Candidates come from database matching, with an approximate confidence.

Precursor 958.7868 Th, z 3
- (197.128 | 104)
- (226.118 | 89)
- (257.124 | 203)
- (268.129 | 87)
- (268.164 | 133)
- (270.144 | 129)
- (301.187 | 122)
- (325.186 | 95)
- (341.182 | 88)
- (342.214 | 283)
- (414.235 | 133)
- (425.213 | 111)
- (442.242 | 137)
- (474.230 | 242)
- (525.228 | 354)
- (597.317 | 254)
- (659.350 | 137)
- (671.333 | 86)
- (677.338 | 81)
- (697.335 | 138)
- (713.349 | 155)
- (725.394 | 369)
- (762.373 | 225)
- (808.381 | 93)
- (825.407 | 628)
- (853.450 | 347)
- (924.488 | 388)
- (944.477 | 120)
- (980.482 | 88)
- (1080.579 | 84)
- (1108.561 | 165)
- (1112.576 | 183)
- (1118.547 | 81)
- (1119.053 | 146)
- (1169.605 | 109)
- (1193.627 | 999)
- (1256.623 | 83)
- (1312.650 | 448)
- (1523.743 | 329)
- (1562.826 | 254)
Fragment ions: int GPA at 226.12, int GPP[Oxidation] at 268.13, int GLP[Oxidation]G at 341.18, int EVGK at 414.24, y4 at 474.23, y6 at 659.35, y14^2 at 677.34, y15-17^2 at 697.34, y16^2 at 762.37, y9 at 944.48, y11 at 1112.58, y23^2 at 1118.55, y23^2 iso1 at 1119.05, y12 at 1169.61, y13 at 1256.62, y16 at 1523.74
Top candidate: GEQGPP[Oxidation]GPP[Oxidation]GFQGLP[Oxidation]GPSGPAGEVGKP[Oxidation]GER
Est. probability: 0.35

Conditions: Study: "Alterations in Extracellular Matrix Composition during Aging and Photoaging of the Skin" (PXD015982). The origin of the sample is Homo sapiens. Conditions of this sample: material: skin, hip; extract: insoluble ECM fraction (CNBr digest). Proteolysis was carried out with trypsin. Note that the instrument was LTQ Orbitrap Velos.